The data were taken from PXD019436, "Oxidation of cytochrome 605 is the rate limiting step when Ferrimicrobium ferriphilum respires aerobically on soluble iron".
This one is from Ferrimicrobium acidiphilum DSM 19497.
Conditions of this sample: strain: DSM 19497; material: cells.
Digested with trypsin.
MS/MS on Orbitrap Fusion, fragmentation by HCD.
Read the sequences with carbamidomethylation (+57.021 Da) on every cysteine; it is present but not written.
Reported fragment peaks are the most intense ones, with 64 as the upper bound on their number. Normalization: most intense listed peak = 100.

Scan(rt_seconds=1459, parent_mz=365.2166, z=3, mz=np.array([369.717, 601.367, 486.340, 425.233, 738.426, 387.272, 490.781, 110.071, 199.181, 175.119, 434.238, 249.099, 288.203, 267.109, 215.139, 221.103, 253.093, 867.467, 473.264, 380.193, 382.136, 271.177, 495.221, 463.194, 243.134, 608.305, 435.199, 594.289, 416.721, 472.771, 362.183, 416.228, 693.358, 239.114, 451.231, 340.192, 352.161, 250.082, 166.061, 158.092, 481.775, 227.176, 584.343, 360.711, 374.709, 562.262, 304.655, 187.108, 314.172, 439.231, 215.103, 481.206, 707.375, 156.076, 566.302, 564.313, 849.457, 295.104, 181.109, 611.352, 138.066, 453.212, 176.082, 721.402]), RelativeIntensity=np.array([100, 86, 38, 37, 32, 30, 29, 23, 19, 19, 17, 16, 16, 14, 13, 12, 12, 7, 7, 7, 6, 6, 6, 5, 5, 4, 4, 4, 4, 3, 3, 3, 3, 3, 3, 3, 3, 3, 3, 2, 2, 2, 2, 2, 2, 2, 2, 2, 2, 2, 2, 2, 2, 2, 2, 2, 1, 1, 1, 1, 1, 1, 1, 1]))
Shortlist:
1. LLEHDVVLR: very high, 99%
Formula: C49H84N14O14
Calculated mass: 1092.6291 Da
Matched intensity: 89%
Bond coverage: 8 of 8
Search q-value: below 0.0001
Source protein: Pup--protein ligase (pafA, A0A0D8FXC5)
Position in protein: 239-247
Species: Ferrimicrobium acidiphilum
Precursor neutral mass: 1092.628 Da
Order taken from the database: none
Marked peaks: 110.071 immonium H, 158.092 y1-NH3, 175.119 y1, 187.108 int DV-CO, 199.181 a2, 215.103 int DV, 215.139 int LE-CO, 227.176 b2, 239.114 int EH-CO, 243.134 int LE, 249.099 int EH-H2O, 253.093 int HD, 267.109 int EH, 271.177 y2-NH3, 288.203 y2, 304.655 b5^2+, 314.172 int DVV, 352.161 int HDV, 360.711 y6-H2O^2+, 362.183 int LEH-H2O, 369.717 y6^2+, 380.193 int LEH, 382.136 int EHD, 387.272 y3, 425.233 y7-H2O^2+, 434.238 y7^2+, 451.231 int HDVV, 481.206 int EHDV, 481.775 y8-H2O^2+, 486.340 y4, 490.781 y8^2+, 495.221 int LEHD, 584.343 y5-NH3, 601.367 y5, 608.305 b5, 707.375 b6, 721.402 y6-NH3, 738.426 y6, 849.457 y7-H2O, 867.467 y7